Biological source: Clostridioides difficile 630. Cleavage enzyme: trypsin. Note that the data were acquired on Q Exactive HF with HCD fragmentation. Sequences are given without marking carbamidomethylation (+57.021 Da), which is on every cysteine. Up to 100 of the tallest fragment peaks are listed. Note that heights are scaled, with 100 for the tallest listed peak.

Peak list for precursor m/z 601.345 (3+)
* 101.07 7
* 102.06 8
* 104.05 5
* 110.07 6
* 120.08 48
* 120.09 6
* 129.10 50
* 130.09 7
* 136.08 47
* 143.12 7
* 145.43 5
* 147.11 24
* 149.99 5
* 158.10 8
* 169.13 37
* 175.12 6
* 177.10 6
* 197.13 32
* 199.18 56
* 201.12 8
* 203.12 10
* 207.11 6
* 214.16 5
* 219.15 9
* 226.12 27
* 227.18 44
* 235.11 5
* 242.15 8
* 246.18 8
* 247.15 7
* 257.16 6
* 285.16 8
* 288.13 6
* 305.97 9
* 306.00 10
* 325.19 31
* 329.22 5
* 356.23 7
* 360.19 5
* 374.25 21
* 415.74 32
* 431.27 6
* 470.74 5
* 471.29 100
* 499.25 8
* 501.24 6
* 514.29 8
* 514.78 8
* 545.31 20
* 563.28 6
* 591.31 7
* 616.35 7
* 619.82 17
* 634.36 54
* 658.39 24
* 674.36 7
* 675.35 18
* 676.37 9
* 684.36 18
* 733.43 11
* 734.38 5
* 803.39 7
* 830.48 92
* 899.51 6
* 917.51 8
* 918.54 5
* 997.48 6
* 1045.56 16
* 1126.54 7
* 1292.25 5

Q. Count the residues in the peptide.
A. 18 residues.

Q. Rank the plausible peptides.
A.
* ILFVAGGVGSAPVYPQVK - very strong

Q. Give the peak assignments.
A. 147.11 = y_1, 246.18 = y_2, 471.29 = y_4, 634.36 = y_5, 733.43 = y_6, 830.48 = y_7, 415.74 = y_7++, 227.18 = b_2, 374.25 = b_3, 658.39 = b_7, 129.10 = y_1-H2O, 130.09 = y_1-NH3, 356.23 = y_3-H2O, 514.78 = y_10-NH3++, 199.18 = a_2, 169.13 = PV-CO internal, 197.13 = PV internal, 219.15 = FV-CO internal, 226.12 = PQ internal, 247.15 = FV internal, 285.16 = VAGG internal, 325.19 = PQV internal, 360.19 = PVY internal, 431.27 = LFVA internal, 101.07 = immonium Q, 120.08 = immonium F, 136.08 = immonium Y